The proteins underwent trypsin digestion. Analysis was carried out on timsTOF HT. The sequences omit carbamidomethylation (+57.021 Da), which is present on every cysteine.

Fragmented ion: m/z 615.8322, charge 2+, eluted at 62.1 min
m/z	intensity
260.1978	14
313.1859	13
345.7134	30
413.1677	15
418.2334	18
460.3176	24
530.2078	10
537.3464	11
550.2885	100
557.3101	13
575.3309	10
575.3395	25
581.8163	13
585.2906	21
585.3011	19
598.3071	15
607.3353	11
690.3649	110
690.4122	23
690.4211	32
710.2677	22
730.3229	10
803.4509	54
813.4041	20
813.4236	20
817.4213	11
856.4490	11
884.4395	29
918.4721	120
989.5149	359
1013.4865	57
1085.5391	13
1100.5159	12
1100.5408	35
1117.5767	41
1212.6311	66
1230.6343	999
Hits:
* LQADIDDSLLK	high, 99%
Chemical formula: C53H91N13O20
Calculated mass: 1229.6503 Da
Precursor mass error: -0.4 ppm
Share of listed intensity explained: 37%
Cleavages seen: 8 of 10
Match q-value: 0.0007
Measured neutral mass: 1229.650 Da
Peak assignments: 260.20 (y2), 313.19 (b3), 460.32 (y4), 550.29 (y10-H2O^2+), 575.34 (y5), 690.36 (y6), 803.45 (y7), 918.47 (y8), 989.51 (y9), 1100.54 (y10-NH3), 1117.58 (y10)